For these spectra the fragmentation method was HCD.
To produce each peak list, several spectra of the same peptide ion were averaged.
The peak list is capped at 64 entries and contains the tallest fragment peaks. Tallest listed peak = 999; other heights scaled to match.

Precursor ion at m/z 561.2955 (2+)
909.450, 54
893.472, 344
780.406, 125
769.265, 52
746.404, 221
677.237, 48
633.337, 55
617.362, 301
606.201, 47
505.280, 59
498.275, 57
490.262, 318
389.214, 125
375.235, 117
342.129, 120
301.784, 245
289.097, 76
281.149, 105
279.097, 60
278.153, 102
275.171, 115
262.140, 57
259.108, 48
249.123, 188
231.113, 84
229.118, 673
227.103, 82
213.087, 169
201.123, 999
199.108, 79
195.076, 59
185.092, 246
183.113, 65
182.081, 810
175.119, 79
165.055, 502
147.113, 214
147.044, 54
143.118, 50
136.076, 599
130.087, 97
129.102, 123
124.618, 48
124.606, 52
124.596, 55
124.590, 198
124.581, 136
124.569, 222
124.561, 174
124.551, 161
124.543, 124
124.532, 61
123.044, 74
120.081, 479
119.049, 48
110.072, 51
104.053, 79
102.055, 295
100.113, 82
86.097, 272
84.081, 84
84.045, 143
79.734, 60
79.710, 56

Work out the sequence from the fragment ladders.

The neutral mass calculated from the precursor m/z 561.2955 and charge 2+ is 1120.576 Da.

From a start of water plus a proton (19.018), the y ions read from the C-terminal end:
y1 147.113: +128.095 = K
y? 275.171: +128.058 = a gap, perhaps Q, or A + G
y? 389.214: +114.043 = N
y? 490.262: +101.048 = T
y? 617.362: +127.100 = L/I(+14.02)
y? 746.404: +129.042 = E
y? 893.472: +147.068 = F
Last y -> MH+ (whole peptide): 228.11 = a gap, perhaps D + L/I, or E + V, or M + P

So far the sequence reads <228.11>FEL[+14.0157]TN<128.058>K, with masses in place of the unread parts. Mass does not tell L from I, so L stands for either.

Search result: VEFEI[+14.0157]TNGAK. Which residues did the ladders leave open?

The gap of 228.11 is VE, calculated 228.111.
The gap of 128.058 is GA, calculated 128.059.
The whole peptide comes to 1120.576 Da, against 1120.576 measured.

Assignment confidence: 99%
Explained peaks:
147.113: y1
275.171: y3
389.214: y4
490.262: y5
617.362: y6
746.404: y7
893.472: y8
229.118: b2
129.102: y1-H2O
130.087: y1-NH3
201.123: a2
84.045: immonium E-H2O
84.081: immonium K-NH3
86.097: immonium L/I
102.055: immonium E
120.081: immonium F